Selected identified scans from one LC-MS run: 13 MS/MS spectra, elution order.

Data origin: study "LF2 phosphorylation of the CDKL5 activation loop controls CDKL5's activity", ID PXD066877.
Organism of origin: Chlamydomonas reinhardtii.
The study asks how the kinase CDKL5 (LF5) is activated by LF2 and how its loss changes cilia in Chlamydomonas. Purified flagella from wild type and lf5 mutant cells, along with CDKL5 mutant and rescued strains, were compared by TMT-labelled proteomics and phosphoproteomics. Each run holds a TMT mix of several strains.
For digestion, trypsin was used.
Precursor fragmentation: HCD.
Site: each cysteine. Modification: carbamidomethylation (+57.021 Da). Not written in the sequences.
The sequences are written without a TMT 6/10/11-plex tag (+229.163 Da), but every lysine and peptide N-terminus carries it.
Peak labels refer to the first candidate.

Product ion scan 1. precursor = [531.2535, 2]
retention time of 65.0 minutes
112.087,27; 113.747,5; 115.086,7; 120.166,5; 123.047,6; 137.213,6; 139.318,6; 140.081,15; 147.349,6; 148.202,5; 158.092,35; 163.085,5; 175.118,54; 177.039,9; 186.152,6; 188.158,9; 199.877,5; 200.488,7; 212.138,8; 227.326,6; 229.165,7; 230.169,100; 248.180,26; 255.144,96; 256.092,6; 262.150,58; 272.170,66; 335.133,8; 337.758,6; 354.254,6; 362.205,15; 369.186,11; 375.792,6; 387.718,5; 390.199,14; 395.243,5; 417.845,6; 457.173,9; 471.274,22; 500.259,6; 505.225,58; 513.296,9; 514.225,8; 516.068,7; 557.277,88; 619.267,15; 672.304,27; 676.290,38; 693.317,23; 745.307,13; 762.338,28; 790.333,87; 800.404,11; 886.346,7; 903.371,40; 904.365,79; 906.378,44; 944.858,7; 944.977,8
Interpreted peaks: 175.12: y1 | 272.17: y2 | 500.26: y5 | 557.28: y6 | 672.30: y7 | 390.20: b1 | 505.23: b2 | 619.27: b4 | 676.29: b5 | 790.33: b6 | 158.09: y1-NH3 | 255.14: y2-NH3 | 369.19: y3-NH3 | 362.21: a1 | 762.34: a6 | 112.09: imm. R-NH3 | 230.17: whole tag
Interpretation: CDGGGNPR - confident

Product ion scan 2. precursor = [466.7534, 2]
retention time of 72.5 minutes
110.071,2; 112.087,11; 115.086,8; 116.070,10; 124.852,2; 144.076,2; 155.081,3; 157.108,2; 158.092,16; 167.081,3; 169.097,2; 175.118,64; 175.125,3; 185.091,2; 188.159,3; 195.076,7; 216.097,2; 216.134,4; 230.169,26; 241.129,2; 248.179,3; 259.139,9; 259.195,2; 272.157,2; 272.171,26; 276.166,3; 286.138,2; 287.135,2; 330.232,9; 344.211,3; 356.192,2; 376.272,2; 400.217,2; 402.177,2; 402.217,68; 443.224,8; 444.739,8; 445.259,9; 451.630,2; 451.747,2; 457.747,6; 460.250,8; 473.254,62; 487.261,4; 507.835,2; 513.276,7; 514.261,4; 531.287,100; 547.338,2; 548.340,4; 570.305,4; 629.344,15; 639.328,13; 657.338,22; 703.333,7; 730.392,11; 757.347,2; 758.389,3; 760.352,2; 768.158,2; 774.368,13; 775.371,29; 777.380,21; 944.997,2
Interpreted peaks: 175.12: y1 | 276.17: y2 | 460.25: y4 | 531.29: y5 | 402.22: b2 | 473.25: b3 | 570.31: b4 | 657.34: b5 | 758.39: b6 | 157.11: y1-H2O | 158.09: y1-NH3 | 259.14: y2-NH3 | 443.22: y4-NH3 | 513.28: y5-H2O | 514.26: y5-NH3 | 639.33: b5-H2O | 259.20: a1 | 445.26: a3 | 629.34: a5 | 730.39: a6 | 457.75: parent-H2O²⁺ | 167.08: internal PS-H2O | 169.10: internal AP | 185.09: internal PS | 286.14: internal PST | 112.09: imm. R-NH3 | 230.17: whole tag
Interpretation: GDAPSTR - confident

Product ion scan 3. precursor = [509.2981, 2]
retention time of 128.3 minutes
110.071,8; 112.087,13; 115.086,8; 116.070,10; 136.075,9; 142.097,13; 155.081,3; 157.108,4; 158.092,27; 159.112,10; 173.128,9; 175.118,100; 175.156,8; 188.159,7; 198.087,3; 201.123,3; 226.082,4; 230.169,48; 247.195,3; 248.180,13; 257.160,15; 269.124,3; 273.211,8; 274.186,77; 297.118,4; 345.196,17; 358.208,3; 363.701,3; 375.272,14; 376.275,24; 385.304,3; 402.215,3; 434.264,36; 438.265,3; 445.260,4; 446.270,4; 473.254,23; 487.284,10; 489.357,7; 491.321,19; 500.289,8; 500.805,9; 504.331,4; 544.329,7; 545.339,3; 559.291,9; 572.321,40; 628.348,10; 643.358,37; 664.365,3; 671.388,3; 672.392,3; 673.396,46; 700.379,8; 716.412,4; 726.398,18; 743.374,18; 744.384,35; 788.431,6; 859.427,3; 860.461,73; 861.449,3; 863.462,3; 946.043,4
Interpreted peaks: 175.12: y1 | 274.19: y2 | 446.27: y4 | 545.34: y5 | 673.40: y7 | 345.20: b1 | 402.22: b2 | 473.25: b3 | 572.32: b4 | 643.36: b5 | 157.11: y1-H2O | 158.09: y1-NH3 | 257.16: y2-NH3 | 358.21: y3-NH3 | 726.40: b6-H2O | 445.26: a3 | 544.33: a4 | 500.29: parent-H2O²⁺ | 173.13: internal TV-CO | 201.12: internal TV | 112.09: imm. R-NH3 | 230.17: whole tag
Interpretation: DGAVATVR - confident

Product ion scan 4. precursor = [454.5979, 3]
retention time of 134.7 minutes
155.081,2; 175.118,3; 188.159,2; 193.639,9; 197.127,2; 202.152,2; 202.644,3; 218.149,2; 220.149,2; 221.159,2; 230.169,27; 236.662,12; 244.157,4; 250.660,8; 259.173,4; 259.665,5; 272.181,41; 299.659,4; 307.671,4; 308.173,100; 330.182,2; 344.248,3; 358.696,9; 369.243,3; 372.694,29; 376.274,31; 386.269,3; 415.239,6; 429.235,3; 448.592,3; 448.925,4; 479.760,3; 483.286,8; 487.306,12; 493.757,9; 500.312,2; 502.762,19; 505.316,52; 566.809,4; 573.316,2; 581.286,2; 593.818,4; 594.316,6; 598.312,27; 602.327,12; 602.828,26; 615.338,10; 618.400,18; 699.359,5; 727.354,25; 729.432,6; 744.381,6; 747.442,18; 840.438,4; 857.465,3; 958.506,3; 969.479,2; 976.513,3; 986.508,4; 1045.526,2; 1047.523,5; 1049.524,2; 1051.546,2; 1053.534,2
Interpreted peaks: 376.27: y1 | 505.32: y2 | 618.40: y3 | 747.44: y4 | 976.51: y6 | 386.27: b1 | 193.64: b1²⁺ | 500.31: b2 | 250.66: b2²⁺ | 615.34: b3 | 308.17: b3²⁺ | 744.38: b4 | 372.69: b4²⁺ | 857.47: b5 | 429.24: b5²⁺ | 986.51: b6 | 493.76: b6²⁺ | 487.31: y2-H2O | 244.16: y2-H2O²⁺ | 729.43: y4-H2O | 958.51: y6-H2O | 483.29: b2-NH3 | 598.31: b3-NH3 | 299.66: b3-NH3²⁺ | 727.35: b4-NH3 | 840.44: b5-NH3 | 969.48: b6-NH3 | 448.59: parent-H2O³⁺ | 448.93: parent-NH3³⁺ | 230.17: whole tag
Interpretation: RNDEIEK - confident

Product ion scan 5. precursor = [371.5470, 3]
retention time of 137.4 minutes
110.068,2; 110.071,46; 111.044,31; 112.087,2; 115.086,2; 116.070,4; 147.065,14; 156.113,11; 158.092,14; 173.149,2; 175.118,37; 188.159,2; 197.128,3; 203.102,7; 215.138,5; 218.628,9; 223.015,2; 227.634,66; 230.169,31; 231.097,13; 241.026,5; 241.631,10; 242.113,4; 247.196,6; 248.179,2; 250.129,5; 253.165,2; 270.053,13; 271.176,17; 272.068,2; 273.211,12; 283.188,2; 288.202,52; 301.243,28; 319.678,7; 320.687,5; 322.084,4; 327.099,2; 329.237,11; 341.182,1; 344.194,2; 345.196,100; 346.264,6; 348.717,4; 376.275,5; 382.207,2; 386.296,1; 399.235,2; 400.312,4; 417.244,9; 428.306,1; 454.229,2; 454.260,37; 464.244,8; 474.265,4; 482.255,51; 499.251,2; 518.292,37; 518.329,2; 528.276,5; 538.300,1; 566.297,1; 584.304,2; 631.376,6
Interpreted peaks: 175.12: y1 | 288.20: y2 | 417.24: y3 | 518.29: y4 | 631.38: y5 | 345.20: b1 | 482.26: b2 | 241.63: b2²⁺ | 158.09: y1-NH3 | 271.18: y2-NH3 | 399.24: y3-H2O | 464.24: b2-H2O | 454.26: a2 | 197.13: internal IT-H2O | 203.10: internal TE-CO | 215.14: internal IT | 231.10: internal TE | 110.07: imm. H | 112.09: imm. R-NH3 | 230.17: whole tag
Interpretation: DHITEIR - confident

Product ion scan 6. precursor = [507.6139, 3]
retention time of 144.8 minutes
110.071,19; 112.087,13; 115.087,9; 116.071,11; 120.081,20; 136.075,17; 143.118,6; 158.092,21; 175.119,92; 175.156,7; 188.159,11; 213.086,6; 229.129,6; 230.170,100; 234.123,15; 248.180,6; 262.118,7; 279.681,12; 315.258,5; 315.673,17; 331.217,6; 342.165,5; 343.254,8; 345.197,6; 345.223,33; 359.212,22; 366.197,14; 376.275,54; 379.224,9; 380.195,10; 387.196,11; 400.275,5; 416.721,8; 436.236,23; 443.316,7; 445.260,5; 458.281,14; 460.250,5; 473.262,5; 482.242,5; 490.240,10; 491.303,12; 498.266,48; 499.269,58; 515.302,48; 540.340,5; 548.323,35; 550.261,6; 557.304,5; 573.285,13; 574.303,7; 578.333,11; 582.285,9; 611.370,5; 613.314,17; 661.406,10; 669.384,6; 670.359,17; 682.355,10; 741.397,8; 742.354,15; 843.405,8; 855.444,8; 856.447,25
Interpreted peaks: 376.28: y1 | 491.30: y2 | 548.32: y3 | 661.41: y4 | 359.21: b1 | 315.67: b3²⁺ | 380.20: b4²⁺ | 573.29: b8²⁺ | 613.31: b3-NH3 | 742.35: b4-NH3 | 843.41: b5-NH3 | 331.22: a1 | 112.09: imm. R-NH3 | 230.17: whole tag
Interpretation: ERDETIGDK - confident

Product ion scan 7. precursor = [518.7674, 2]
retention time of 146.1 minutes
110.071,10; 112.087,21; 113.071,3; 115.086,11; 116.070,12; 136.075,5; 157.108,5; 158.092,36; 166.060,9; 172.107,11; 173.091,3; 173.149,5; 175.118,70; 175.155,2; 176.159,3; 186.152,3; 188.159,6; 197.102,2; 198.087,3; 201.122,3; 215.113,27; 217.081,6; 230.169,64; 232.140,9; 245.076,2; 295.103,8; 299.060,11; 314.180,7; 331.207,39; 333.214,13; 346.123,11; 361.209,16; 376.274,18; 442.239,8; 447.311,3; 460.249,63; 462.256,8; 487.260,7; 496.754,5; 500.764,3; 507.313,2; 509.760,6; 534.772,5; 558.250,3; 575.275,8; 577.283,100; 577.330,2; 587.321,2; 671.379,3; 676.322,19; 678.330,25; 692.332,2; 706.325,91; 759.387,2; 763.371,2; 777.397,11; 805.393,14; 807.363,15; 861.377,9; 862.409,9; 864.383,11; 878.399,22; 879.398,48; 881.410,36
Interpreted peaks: 175.12: y1 | 232.14: y2 | 331.21: y3 | 460.25: y4 | 575.28: y5 | 676.32: y6 | 361.21: b1 | 462.26: b2 | 577.28: b3 | 706.33: b4 | 805.39: b5 | 862.41: b6 | 157.11: y1-H2O | 158.09: y1-NH3 | 215.11: y2-NH3 | 314.18: y3-NH3 | 442.24: y4-H2O | 558.25: y5-NH3 | 333.21: a1 | 678.33: a4 | 777.40: a5 | 509.76: parent-H2O²⁺ | 217.08: internal TD | 245.08: internal DE | 346.12: internal TDE | 112.09: imm. R-NH3 | 230.17: whole tag
Interpretation: MTDEVGR - confident

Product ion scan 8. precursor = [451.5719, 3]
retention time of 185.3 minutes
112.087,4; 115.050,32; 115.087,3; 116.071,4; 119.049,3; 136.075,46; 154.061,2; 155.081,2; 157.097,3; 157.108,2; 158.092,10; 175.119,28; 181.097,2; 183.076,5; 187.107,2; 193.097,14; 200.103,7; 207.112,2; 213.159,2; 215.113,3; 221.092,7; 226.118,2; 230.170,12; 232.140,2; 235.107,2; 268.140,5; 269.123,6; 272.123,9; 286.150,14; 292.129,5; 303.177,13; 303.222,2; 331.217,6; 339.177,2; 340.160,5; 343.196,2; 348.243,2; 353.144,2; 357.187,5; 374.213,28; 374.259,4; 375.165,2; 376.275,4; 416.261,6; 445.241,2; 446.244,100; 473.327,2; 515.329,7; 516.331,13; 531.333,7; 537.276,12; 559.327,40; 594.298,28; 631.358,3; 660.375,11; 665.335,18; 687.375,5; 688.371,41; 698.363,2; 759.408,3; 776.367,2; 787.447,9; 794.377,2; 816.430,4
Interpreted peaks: 175.12: y1 | 303.18: y2 | 374.21: y3 | 537.28: y4 | 594.30: y5 | 665.34: y6 | 794.38: y7 | 331.22: b1 | 446.24: b2 | 559.33: b3 | 688.37: b4 | 759.41: b5 | 816.43: b6 | 157.11: y1-H2O | 158.09: y1-NH3 | 286.15: y2-NH3 | 357.19: y3-NH3 | 776.37: y7-H2O | 303.22: a1 | 531.33: a3 | 660.38: a4 | 193.10: internal GY-CO | 200.10: internal AQ | 207.11: internal YA-CO | 221.09: internal GY | 235.11: internal YA | 292.13: internal AGY | 112.09: imm. R-NH3 | 136.08: imm. Y | 230.17: whole tag
Interpretation: TDLEAGYAQR - confident

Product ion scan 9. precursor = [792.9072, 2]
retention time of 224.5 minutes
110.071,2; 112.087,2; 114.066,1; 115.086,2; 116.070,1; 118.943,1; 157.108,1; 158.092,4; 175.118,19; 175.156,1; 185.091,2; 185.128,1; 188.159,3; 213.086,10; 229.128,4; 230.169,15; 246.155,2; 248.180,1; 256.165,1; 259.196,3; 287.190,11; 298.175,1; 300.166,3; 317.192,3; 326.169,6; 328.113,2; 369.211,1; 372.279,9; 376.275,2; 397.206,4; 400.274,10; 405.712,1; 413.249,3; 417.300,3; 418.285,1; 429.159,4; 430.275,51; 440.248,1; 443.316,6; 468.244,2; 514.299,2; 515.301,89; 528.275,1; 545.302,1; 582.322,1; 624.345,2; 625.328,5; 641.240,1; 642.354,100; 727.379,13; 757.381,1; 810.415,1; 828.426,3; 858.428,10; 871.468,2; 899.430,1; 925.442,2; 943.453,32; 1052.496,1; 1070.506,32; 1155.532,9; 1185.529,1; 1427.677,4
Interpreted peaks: 175.12: y1 | 246.16: y2 | 317.19: y3 | 430.28: y4 | 545.30: y5 | 642.35: y6 | 757.38: y7 | 858.43: y8 | 1070.51: y10 | 1185.53: y11 | 287.19: b1 | 400.27: b2 | 515.30: b3 | 727.38: b5 | 828.43: b6 | 943.45: b7 | 1155.53: b9 | 157.11: y1-H2O | 158.09: y1-NH3 | 229.13: y2-NH3 | 300.17: y3-NH3 | 413.25: y4-NH3 | 528.28: y5-NH3 | 624.35: y6-H2O | 625.33: y6-NH3 | 1052.50: y10-H2O | 810.42: b6-H2O | 925.44: b7-H2O | 259.20: a1 | 372.28: a2 | 185.09: internal DP-CO | 185.13: internal LA | 213.09: internal DP | 256.17: internal LAA | 326.17: internal LDP | 328.11: internal DPD | 397.21: internal PDLA | 429.16: internal DPDT | 468.24: internal PDLAA | 641.24: internal PDTDPD | 112.09: imm. R-NH3 | 230.17: whole tag
Interpretation: GLDPDTDPDLAAR - confident

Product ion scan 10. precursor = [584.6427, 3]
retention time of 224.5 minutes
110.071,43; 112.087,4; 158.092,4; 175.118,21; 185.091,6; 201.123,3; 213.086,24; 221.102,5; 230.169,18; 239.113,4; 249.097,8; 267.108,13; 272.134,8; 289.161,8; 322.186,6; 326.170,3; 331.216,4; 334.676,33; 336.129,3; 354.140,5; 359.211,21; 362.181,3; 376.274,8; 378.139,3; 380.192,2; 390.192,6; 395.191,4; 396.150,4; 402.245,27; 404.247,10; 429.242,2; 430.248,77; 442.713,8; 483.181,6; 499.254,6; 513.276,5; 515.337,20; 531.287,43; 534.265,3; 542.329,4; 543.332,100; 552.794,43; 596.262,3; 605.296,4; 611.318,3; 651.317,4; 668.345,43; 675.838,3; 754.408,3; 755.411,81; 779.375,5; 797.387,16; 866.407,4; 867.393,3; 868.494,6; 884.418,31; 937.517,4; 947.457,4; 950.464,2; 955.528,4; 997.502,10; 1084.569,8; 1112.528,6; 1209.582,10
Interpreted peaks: 175.12: y1 | 289.16: y2 | 402.25: y3 | 531.29: y4 | 668.35: y5 | 334.68: y5²⁺ | 797.39: y6 | 884.42: y7 | 442.71: y7²⁺ | 997.50: y8 | 499.25: y8²⁺ | 1112.53: y9 | 1209.58: y10 | 605.30: y10²⁺ | 359.21: b1 | 430.25: b2 | 543.33: b3 | 755.41: b5 | 868.49: b6 | 955.53: b7 | 1084.57: b8 | 611.32: b9²⁺ | 675.84: b10²⁺ | 158.09: y1-NH3 | 272.13: y2-NH3 | 513.28: y4-H2O | 651.32: y5-NH3 | 779.38: y6-H2O | 390.19: y6-H2O²⁺ | 866.41: y7-H2O | 867.39: y7-NH3 | 937.52: b7-H2O | 331.22: a1 | 515.34: a3 | 185.09: internal PD-CO | 201.12: internal LS | 213.09: internal PD | 239.11: internal EH-CO | 249.10: internal EH-H2O | 267.11: internal EH | 326.17: internal IPD | 336.13: internal SEH-H2O | 354.14: internal SEH | 362.18: internal HEI-H2O | 378.14: internal EHE-H2O | 380.19: internal HEI | 396.15: internal EHE | 483.18: internal SEHE | 110.07: imm. H | 112.09: imm. R-NH3 | 230.17: whole tag
Interpretation: EAIPDLSEHEINR - confident

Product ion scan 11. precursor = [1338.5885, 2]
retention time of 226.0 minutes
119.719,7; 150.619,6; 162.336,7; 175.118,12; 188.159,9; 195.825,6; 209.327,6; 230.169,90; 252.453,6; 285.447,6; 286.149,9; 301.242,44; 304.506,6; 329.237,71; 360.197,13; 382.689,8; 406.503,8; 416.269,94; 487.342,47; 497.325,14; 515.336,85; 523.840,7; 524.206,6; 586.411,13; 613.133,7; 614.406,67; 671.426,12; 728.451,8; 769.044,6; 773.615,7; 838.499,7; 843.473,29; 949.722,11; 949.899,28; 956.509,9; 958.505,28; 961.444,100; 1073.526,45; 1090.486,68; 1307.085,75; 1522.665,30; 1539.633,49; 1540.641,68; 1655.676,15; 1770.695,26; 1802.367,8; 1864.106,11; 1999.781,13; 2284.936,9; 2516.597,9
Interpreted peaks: 175.12: y1 | 329.24: b1 | 416.27: b2 | 515.34: b3 | 614.41: b4 | 671.43: b5 | 728.45: b6 | 843.47: b7 | 958.51: b8 | 1073.53: b9 | 1522.67: b14 | 286.15: y2-NH3 | 961.44: y10-CH4SO | 1090.49: y11-CH4SO | 1539.63: y16-CH4SO | 497.33: b3-H2O | 301.24: a1 | 487.34: a3 | 586.41: a4 | 230.17: whole tag | 1540.64: y16-CH4SO isotope
Interpretation: VSVVGGDDDGGGYDEPGGGYGSM[+15.9949]QR - probable

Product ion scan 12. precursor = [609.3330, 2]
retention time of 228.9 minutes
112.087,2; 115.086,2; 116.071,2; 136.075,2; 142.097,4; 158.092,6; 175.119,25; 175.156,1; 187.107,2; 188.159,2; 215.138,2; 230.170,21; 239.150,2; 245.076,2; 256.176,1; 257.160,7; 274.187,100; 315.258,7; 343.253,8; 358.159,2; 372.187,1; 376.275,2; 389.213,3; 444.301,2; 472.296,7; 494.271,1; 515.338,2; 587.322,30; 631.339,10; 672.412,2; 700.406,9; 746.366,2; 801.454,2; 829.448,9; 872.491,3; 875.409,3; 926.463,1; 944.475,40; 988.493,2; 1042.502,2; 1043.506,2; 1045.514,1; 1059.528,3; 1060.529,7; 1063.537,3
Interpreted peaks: 175.12: y1 | 274.19: y2 | 389.21: y3 | 631.34: y5 | 746.37: y6 | 875.41: y7 | 343.25: b1 | 472.30: b2 | 587.32: b3 | 700.41: b4 | 829.45: b5 | 944.48: b6 | 158.09: y1-NH3 | 256.18: y2-H2O | 257.16: y2-NH3 | 372.19: y3-NH3 | 926.46: b6-H2O | 315.26: a1 | 444.30: a2 | 672.41: a4 | 801.45: a5 | 245.08: internal ED | 358.16: internal EDL | 112.09: imm. R-NH3 | 230.17: whole tag
Interpretation: IEDLEDVR - confident

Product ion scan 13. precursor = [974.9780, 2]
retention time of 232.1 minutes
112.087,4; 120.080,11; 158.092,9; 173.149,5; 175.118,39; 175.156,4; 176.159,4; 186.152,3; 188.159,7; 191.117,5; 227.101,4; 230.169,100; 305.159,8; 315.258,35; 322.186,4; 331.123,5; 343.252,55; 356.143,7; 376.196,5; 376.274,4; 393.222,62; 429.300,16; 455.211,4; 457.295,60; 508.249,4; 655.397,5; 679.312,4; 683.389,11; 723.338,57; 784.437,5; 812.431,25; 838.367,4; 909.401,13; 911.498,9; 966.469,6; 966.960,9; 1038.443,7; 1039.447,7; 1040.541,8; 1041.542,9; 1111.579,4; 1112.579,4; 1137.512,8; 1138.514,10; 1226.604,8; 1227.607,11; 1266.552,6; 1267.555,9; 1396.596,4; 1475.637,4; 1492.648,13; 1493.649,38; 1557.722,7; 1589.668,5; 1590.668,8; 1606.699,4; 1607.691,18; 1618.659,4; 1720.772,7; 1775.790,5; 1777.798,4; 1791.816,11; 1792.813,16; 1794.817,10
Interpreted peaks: 175.12: y1 | 322.19: y2 | 393.22: y3 | 508.25: y4 | 723.34: y6 | 838.37: y7 | 909.40: y8 | 1038.44: y9 | 1137.51: y10 | 1266.55: y11 | 1492.65: y13 | 1606.70: y14 | 343.25: b1 | 457.30: b2 | 683.39: b4 | 812.43: b5 | 911.50: b6 | 1040.54: b7 | 1111.58: b8 | 1226.60: b9 | 158.09: y1-NH3 | 305.16: y2-NH3 | 376.20: y3-NH3 | 1589.67: y14-NH3 | 315.26: a1 | 429.30: a2 | 655.40: a4 | 784.44: a5 | 227.10: internal PE | 331.12: internal DTN | 356.14: internal PEE | 455.21: internal PEEV | 112.09: imm. R-NH3 | 120.08: imm. F | 230.17: whole tag | 1039.45: y9 isotope | 1041.54: b7 isotope | 1112.58: b8 isotope | 1138.51: y10 isotope | 1227.61: b9 isotope | 1590.67: y14-NH3 isotope
Interpretation: LNPEEVEADTNDAFR - confident